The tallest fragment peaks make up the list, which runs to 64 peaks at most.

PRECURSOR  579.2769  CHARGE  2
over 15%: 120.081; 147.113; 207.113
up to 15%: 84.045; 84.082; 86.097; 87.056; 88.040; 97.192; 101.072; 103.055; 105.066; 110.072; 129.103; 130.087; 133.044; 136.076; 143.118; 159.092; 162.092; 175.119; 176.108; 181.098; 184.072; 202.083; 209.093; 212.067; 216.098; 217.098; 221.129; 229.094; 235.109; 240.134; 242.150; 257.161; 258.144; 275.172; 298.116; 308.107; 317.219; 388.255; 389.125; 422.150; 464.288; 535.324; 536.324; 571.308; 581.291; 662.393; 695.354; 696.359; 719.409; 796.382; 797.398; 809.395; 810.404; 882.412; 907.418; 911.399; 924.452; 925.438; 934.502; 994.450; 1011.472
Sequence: FSNNC(cam)FLQK
Estimated probability: 0.99
Modifications: carbamidomethylation on C5; Elemental formula: C51H76N14O15S; Calculated mass: 1156.5335 Da; Mass error: +4.9 ppm; Bond coverage: 7 of 8; Precursor neutral mass: 1156.539 Da; Residues whose order the peaks leave open: F1-S2
Peak labels: 84.045 imm(Q-NH3) | 84.082 imm(K-NH3) | 86.097 imm(L/I) | 87.056 imm(N) | 101.072 imm(Q) | 120.081 imm(F) | 129.103 y1-H2O | 130.087 y1-NH3 | 133.044 imm(C(cam)) | 147.113 y1 | 184.072 internal SN-H2O | 202.083 internal SN | 207.113 a2 | 217.098 b2-H2O | 229.094 internal NN | 235.109 b2 | 242.150 internal LQ | 257.161 y2-H2O | 258.144 y2-NH3 | 275.172 y2 | 308.107 internal C(cam)F | 388.255 y3 | 389.125 internal NNC(cam) | 422.150 internal NC(cam)F | 535.324 y4 | 695.354 y5 | 809.395 y6

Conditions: Six edible insect species were profiled by nanoflow LC-MS/MS to build homology-based protein databases and detect allergens. The design compares species rather than treatments. Sample conditions: material: dried whole insect powder. Digested with trypsin. Tandem mass spectra were obtained on Q Exactive HF.